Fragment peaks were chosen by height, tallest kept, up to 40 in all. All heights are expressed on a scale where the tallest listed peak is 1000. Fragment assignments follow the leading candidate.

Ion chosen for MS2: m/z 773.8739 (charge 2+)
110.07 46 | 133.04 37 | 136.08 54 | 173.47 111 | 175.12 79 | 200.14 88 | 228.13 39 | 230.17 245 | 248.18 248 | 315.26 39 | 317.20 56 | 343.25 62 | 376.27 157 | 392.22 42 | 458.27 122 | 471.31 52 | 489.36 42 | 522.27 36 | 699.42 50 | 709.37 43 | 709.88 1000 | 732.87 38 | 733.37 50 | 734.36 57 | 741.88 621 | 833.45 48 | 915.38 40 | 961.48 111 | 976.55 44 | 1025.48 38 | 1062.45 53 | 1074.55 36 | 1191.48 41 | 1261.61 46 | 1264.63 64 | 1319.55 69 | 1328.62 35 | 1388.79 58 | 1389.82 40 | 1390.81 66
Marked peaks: 175.12 y1; 230.17 tag ion; 317.20 a1; 458.27 y4-CH4SO; 522.27 y4; 733.37 b5-CH4SO; 741.88 precursor-CH4SO++; 833.45 y7-CH4SO; 961.48 b7-CH4SO; 1025.48 b7
Call: [+229.1629]-DGM[+15.9949]TFLDM[+15.9949]TVR
Assignment confidence: 0.60

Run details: Organism of origin: Thermochaetoides thermophila. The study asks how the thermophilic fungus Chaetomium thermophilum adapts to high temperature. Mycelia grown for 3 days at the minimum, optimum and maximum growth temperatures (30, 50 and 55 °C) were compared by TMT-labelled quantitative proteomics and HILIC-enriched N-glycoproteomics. Conditions of this sample: strain: CGMCC 3.17990; material: mycelium; medium: CCM medium; time: 3 days growth; temperature: 30, 50 and 55 °C mixed in one TMT set; fraction: 18. The peptides result from digestion with trypsin. The peptide ions were fragmented by HCD; the mass spectrometer was Q Exactive Plus.